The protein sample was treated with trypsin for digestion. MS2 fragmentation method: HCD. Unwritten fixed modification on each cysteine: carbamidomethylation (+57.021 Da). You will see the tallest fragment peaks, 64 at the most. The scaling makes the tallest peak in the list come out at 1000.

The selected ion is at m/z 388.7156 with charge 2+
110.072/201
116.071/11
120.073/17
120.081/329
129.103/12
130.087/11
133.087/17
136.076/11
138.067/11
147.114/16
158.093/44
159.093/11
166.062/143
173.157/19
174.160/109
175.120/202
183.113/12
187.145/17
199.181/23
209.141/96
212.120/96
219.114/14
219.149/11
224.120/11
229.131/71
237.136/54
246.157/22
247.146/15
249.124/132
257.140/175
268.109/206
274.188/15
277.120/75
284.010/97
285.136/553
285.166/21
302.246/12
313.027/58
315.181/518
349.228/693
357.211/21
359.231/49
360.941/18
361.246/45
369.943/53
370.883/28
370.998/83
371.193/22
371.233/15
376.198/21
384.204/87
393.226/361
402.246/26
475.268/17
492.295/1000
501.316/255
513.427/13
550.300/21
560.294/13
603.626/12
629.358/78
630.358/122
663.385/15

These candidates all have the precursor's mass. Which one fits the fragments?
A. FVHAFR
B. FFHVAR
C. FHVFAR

Answer: C, FHVFAR. Matched b and y ions stand at 6 for A, 4 for B and 8 for C.

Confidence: secure
Labelled peaks: 175.120 y1 | 246.157 y2 | 393.226 y3 | 492.295 y4 | 629.358 y5 | 315.181 y5²⁺ | 285.136 b2 | 384.204 b3 | 158.093 y1-NH3 | 229.131 y2-NH3 | 376.198 y3-NH3 | 475.268 y4-NH3 | 257.140 a2 | 209.141 HV-CO internal | 219.114 FA internal | 219.149 VF-CO internal | 237.136 HV internal | 247.146 VF internal | 110.072 immonium H | 120.081 immonium F